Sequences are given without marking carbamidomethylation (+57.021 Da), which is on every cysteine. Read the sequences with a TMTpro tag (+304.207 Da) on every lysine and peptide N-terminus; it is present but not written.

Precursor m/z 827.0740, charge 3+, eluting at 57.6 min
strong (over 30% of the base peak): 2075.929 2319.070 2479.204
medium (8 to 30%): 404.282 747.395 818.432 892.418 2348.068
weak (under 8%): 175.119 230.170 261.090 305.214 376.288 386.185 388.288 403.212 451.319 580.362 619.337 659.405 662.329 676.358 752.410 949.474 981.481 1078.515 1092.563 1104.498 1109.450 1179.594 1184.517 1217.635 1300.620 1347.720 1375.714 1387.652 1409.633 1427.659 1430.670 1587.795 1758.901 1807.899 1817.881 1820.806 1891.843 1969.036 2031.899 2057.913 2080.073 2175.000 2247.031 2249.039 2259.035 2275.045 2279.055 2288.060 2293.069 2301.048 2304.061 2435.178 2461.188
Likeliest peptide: VPSAPGQESPVPDTESTAPMR plus a sodium ion in place of a proton (+21.982 Da), site not determined - 90%
Observed mass: 2478.200 Da
Ion assignments:
y1+ 175.119
intact tag 305.214
a1+ 376.288
y3-NH3+ 386.185
y3+ 403.212
b1+ 404.282
b4+ 659.405
y6+ 662.329
y8+ 892.418
b8+ 1092.563
y10+ 1104.498
b9+ 1179.594
y12+ 1300.620
a11+ 1347.720
b11+ 1375.714
y13+ 1387.652
b13+ 1587.795
b15+ 1817.881
y17+ 1820.806
y18+ 1891.843
y20-H2O+ 2057.913
y20+ 2075.929
b20-NH3+ 2288.060
precursor+ 2479.204

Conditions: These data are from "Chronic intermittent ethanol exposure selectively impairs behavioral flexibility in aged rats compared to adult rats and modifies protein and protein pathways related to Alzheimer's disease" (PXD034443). The sample analysed here came from Rattus norvegicus. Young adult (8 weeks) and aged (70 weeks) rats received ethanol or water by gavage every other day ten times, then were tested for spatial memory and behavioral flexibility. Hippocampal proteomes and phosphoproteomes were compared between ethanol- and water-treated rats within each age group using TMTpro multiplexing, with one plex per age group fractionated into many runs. The sample: material: hippocampus; time: aged (70 weeks old at start); tmt mix: ethanol gavage and water gavage rats; fraction: 15. Enzyme used for proteolysis: trypsin. Measurements were performed with Q Exactive HF as the instrument.